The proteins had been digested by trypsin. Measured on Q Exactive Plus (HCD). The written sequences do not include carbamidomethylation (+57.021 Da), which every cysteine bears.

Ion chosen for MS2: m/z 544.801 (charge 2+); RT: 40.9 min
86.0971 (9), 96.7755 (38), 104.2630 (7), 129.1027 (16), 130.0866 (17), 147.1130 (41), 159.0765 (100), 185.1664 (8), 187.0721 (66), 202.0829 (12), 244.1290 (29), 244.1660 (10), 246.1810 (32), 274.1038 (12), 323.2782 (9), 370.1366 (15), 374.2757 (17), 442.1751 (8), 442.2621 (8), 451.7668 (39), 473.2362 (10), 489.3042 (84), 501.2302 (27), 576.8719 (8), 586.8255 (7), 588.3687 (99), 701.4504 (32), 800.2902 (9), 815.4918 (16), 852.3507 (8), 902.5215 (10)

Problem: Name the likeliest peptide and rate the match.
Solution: DASNLVN(deam)KVK, probability 99%

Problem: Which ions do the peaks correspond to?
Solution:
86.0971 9 imm. L/I
96.7755 38 ?
104.2630 7 ?
129.1027 16 y1-H2O
130.0866 17 y1-NH3
147.1130 41 y1
159.0765 100 a2
185.1664 8 ?
187.0721 66 b2
202.0829 12 internal-SN
244.1290 29 internal-N(deam)K
244.1660 10 ?
246.1810 32 y2
274.1038 12 b3
323.2782 9 ?
370.1366 15 b4-H2O
374.2757 17 y3
442.1751 8 ?
442.2621 8 internal-VN(deam)KV
451.7668 39 y8++
473.2362 10 a5
489.3042 84 y4
501.2302 27 b5
576.8719 8 ?
586.8255 7 ?
588.3687 99 y5
701.4504 32 y6
800.2902 9 ?
815.4918 16 y7
852.3507 8 ?
902.5215 10 y8